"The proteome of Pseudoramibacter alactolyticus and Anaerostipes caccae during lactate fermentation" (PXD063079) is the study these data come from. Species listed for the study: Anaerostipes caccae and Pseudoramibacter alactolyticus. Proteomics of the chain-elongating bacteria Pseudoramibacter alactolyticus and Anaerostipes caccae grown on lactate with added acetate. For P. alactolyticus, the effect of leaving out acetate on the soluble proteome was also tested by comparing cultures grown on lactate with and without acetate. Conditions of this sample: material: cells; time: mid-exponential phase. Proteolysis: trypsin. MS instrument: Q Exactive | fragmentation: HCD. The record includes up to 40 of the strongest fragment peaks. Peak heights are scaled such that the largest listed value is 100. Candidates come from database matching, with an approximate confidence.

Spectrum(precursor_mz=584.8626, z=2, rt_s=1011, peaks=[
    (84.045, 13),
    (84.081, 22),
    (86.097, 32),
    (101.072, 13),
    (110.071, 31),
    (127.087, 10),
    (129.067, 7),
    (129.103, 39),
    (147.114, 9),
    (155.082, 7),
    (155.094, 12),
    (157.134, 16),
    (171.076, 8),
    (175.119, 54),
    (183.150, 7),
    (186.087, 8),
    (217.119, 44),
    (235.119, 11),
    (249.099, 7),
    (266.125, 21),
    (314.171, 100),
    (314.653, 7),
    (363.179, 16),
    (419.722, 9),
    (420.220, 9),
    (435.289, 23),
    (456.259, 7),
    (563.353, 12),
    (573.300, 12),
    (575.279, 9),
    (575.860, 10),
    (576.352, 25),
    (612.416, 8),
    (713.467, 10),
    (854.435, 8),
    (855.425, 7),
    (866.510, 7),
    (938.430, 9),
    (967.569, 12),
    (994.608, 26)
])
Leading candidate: AIDRTPVLKR (prob. 0.99)
Theoretical neutral mass: 1167.7088 Da; Precursor error: +1.6 ppm; Bond coverage: 5 of 9; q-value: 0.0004; From protein: Small ribosomal subunit protein uS4 (rpsD, B0MGW3); Position in protein: 2-11; Protein's organism: Anaerostipes caccae; Observed mass: 1167.711 Da
Assigned peaks:
- 175.119: y1
- 612.416: y5
- 713.467: y6
- 435.289: y7++
- 456.259: b4
- 866.510: b8
- 994.608: b9
- 967.569: y8-NH3
- 157.134: a2
- 575.860: precursor-H2O++
- 576.352: precursor-NH3++
- 84.081: Imm-K-NH3
- 86.097: Imm-L/I